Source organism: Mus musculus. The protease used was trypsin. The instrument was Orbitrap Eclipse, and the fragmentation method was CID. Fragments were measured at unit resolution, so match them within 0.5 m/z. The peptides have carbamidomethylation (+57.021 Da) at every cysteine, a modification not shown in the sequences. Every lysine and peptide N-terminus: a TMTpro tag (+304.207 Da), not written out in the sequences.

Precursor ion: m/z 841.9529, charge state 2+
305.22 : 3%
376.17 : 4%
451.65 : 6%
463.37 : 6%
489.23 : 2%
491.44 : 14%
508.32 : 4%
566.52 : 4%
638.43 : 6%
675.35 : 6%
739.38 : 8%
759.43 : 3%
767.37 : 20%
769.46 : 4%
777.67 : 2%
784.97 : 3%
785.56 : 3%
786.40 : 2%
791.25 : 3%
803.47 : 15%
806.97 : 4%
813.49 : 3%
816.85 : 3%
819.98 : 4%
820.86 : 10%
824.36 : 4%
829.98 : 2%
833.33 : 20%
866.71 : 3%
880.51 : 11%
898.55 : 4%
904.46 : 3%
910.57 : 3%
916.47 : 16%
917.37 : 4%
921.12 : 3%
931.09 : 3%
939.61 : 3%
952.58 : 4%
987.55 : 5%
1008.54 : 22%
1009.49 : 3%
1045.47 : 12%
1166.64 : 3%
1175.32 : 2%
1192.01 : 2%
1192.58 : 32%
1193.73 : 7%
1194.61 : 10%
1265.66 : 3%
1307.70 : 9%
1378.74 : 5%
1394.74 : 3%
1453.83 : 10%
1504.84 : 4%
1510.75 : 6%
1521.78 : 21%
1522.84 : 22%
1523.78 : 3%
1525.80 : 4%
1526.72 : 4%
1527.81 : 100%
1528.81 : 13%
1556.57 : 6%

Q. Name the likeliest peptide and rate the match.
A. WFEIQWISNR
Confidence: near certain, 99%
Runners-up: n/a

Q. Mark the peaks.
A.
- 376.17: y3
- 463.37: a1
- 489.23: y4
- 491.44: b1
- 638.43: b2
- 675.35: y5
- 739.38: a3
- 767.37: b3
- 803.47: y6
- 880.51: b4
- 898.55: y7-H2O
- 916.47: y7
- 917.37: y7 isotope
- 1008.54: b5
- 1009.49: b5 isotope
- 1045.47: y8
- 1166.64: a6
- 1192.58: y9
- 1193.73: y9 isotope
- 1194.61: b6
- 1307.70: b7
- 1394.74: b8

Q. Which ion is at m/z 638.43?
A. At m/z 638.43: b2, corresponding to the first 2 residues (WF), charge 1+.

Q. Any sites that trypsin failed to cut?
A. No missed cleavages.

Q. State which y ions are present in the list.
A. y3, y4, y5, y6, y7, y8 and y9.